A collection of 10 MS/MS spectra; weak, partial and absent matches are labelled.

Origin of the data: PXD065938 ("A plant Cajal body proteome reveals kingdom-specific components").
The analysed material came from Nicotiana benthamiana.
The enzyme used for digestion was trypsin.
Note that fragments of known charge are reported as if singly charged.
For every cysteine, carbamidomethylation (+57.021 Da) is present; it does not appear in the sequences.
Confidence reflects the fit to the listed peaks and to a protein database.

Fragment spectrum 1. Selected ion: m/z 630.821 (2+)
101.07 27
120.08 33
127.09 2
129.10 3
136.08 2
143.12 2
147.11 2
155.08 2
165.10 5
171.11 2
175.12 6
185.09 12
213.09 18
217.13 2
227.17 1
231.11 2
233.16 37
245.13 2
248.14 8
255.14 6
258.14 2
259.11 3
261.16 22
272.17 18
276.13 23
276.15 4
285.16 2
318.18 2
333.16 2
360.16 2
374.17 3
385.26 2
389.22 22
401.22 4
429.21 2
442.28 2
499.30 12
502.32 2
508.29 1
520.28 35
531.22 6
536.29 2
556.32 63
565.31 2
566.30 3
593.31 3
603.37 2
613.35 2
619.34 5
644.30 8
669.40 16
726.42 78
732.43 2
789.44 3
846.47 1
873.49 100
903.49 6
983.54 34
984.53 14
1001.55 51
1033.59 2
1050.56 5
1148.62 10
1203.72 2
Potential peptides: unidentified

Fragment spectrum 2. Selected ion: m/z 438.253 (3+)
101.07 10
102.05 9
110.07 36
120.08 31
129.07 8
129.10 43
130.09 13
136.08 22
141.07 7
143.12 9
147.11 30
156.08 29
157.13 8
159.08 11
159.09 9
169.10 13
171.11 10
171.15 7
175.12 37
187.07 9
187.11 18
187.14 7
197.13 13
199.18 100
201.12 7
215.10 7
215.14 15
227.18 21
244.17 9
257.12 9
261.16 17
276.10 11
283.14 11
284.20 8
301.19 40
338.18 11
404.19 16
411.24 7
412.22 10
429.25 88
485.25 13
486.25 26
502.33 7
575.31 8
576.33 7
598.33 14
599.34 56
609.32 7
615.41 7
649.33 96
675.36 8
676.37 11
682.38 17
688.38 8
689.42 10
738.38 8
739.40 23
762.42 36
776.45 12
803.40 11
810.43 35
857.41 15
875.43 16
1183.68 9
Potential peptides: none found

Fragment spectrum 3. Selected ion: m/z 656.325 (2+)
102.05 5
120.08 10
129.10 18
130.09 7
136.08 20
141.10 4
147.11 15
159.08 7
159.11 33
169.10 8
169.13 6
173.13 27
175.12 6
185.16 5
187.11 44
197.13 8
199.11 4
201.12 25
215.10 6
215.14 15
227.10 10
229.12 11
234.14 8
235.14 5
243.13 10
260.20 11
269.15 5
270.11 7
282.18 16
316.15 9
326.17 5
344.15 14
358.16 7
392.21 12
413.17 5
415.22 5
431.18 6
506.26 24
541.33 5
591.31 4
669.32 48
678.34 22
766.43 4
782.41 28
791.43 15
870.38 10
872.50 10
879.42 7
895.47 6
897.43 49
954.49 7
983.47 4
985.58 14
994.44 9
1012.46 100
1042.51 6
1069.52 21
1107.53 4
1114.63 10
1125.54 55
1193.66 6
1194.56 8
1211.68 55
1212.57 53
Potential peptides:
- VSLDDLYNGTSK (confidence 99%)
Backbone bonds with an ion: 10 of 11 | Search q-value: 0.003
Matched peaks: 129.10 is y1-H2O, 130.09 is y1-NH3, 136.08 is immonium Y, 147.11 is y1, 159.08 is int GT, 159.11 is a2, 169.10 is b2-H2O, 173.13 is int SL-CO, 187.11 is b2, 201.12 is int SL, 229.12 is int LD, 234.14 is y2, 282.18 is b3-H2O, 316.15 is int SLD, 344.15 is int LDD, 392.21 is y4, 415.22 is b4, 431.18 is int SLDD, 506.26 is y5, 669.32 is y6, 782.41 is y7, 879.42 is y8-H2O, 897.43 is y8, 994.44 is y9-H2O, 1012.46 is y9, 1107.53 is y10-H2O, 1125.54 is y10, 1194.56 is y11-H2O, 1212.57 is y11

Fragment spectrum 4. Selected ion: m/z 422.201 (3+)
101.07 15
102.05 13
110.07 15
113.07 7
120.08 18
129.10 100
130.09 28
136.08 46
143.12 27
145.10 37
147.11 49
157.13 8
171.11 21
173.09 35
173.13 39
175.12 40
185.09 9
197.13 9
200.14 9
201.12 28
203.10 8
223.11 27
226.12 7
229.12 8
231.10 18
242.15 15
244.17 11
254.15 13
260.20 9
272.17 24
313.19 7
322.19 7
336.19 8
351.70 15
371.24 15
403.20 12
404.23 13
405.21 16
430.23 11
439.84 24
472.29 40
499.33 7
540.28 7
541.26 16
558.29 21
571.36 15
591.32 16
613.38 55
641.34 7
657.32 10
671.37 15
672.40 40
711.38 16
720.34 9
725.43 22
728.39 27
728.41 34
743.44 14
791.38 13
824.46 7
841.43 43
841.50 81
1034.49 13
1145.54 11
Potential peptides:
- TEDKASEDELK (confidence 90%)
Backbone bonds with an ion: 5 of 10 | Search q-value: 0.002
Matched peaks: 102.05 is immonium E, 129.10 is y1-H2O, 130.09 is y1-NH3, 147.11 is y1, 203.10 is a2, 231.10 is b2, 260.20 is y2, 720.34 is y6, 791.38 is y7, 1034.49 is y9, 1145.54 is y10-H2O

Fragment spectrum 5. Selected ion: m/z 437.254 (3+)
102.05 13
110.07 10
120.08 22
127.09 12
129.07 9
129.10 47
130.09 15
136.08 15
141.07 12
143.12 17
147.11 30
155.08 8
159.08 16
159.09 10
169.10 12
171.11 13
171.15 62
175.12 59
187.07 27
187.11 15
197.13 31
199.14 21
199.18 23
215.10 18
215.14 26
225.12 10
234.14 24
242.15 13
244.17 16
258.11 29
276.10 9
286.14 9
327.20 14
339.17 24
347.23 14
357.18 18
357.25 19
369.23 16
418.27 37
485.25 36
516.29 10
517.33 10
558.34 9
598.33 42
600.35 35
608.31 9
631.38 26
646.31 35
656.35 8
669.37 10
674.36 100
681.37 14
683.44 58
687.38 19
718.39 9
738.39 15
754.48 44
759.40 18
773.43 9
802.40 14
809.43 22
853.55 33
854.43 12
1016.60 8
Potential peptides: none found

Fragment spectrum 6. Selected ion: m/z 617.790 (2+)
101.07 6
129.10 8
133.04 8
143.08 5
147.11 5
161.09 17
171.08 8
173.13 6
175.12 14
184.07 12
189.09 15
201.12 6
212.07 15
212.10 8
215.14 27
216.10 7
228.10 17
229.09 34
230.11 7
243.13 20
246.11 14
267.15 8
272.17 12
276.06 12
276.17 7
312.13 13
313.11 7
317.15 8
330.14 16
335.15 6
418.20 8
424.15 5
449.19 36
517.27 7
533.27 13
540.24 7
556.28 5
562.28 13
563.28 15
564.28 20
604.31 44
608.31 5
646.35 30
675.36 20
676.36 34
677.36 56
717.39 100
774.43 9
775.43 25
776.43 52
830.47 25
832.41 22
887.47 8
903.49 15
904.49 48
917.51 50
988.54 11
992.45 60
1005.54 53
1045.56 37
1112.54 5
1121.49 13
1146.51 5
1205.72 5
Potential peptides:
- IECDISVENR (confidence 99%)
Backbone bonds with an ion: 8 of 9 | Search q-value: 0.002
Matched peaks: 133.04 is immonium C(cam), 175.12 is y1, 215.14 is a2, 243.13 is b2, 418.20 is y3, 517.27 is y4, 604.31 is y5, 717.39 is y6, 832.41 is y7, 992.45 is y8, 1121.49 is y9

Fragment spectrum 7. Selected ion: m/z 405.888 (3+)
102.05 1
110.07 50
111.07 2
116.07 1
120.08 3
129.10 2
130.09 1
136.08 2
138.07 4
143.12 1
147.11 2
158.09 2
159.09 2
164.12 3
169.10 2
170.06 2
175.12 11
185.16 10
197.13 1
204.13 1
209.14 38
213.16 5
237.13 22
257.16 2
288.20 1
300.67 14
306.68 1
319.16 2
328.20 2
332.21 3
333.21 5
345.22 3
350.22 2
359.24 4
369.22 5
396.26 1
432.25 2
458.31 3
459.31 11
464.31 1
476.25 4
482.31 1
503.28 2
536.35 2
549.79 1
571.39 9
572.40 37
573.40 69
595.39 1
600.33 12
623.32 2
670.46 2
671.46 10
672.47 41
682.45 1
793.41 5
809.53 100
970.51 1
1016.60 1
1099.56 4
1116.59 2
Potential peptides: unidentified

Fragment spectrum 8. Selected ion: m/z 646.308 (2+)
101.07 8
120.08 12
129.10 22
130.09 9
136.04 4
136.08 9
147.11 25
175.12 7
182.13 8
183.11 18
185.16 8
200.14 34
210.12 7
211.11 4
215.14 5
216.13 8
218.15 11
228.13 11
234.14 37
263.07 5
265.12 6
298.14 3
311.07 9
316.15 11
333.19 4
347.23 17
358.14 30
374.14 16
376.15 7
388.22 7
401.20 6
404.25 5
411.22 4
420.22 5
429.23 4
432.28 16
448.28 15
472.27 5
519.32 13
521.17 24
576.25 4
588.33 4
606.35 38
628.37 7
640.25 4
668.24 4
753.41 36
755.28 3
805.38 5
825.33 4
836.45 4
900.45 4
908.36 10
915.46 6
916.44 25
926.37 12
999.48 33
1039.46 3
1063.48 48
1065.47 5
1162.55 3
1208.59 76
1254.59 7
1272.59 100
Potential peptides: no confident match

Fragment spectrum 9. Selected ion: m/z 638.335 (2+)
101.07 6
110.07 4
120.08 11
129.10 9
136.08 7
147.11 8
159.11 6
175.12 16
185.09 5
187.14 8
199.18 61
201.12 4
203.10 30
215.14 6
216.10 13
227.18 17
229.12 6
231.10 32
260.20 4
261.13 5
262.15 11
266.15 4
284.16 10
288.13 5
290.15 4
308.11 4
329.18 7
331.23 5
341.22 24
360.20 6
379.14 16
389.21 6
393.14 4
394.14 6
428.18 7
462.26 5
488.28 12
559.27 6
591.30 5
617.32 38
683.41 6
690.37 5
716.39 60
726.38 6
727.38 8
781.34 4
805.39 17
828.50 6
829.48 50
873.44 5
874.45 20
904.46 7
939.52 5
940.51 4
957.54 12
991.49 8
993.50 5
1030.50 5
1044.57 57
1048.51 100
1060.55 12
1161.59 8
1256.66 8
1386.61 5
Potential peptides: no reliable match

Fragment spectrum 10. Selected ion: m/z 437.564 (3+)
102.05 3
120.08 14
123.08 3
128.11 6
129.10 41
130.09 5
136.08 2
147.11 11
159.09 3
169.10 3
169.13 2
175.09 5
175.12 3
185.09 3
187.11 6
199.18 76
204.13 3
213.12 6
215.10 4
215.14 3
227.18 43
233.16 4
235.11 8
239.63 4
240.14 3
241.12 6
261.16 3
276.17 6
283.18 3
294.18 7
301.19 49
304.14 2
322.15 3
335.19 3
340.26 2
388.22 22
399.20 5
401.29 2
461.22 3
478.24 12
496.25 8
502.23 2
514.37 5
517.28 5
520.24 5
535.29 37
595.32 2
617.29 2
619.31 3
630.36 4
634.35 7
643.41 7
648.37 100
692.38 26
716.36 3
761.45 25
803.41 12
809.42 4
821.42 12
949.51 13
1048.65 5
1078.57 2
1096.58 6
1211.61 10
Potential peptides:
- SFVRELREM(ox)K (confidence 25%)
- KSKNHPQNTEK (confidence 5%)
The evidence is split between these peptides.
Matched peaks (top candidate): 102.05 is immonium E, 120.08 is immonium F, 129.10 is y1-H2O, 130.09 is y1-NH3, 147.11 is y1, 235.11 is b2, 692.38 is y5, 803.41 is y6-H2O, 821.42 is y6